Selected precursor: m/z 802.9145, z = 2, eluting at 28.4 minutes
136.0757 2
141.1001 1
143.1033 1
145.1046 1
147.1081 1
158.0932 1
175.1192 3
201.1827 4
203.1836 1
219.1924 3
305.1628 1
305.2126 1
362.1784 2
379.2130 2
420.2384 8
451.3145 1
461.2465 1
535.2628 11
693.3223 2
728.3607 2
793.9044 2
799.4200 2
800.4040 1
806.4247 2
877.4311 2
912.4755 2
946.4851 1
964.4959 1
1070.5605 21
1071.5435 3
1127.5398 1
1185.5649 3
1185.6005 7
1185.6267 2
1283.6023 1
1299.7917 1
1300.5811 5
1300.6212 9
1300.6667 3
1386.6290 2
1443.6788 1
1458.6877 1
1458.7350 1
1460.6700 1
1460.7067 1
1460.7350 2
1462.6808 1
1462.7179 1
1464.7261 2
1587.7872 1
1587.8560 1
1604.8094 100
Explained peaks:
- y1 +R, 175.1192
- y3 +GF, 379.2130
- y6 +SYV, 728.3607
- y7 +A, 799.4200
- y10 +GTL, 1070.5605
- y11 +D, 1185.6005
- b1 +[+304.2054]-D, 420.2384
- b2 +D, 535.2628
- b4 +GT, 693.3223
- b5 +L, 806.4247
- b7 +AS, 964.4959
- b8 +Y, 1127.5398
- y1-17, 158.0932
- y2-17, 305.1628
- y3-17, 362.1784
- y4-17, 461.2465
- b7-18, 946.4851
- p-18^2+, 793.9044
- Y immonium, 136.0757
- cleaved tag, 305.2126
Interpretation: [+304.2054]-DDGTLASYVGFR (secure, 99%)
Chemical formula: C64[13C]7H109N18[15N]O23; Theoretical neutral mass: 1603.8149 Da; Error: -0.3 ppm; Explained intensity: 31%; Bond coverage: 9 of 11; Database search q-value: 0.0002; Measured neutral mass: 1603.814 Da; Order taken from the database: G3-T4, G10-F11

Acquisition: The specimen is from Arachis hypogaea. Sample conditions: run type: fraction series; material: shell; extract: high-pH reversed-phase peptide fraction; itraq channels: mixed treatment conditions. Proteolysis was carried out with trypsin. The data come from TripleTOF 5600.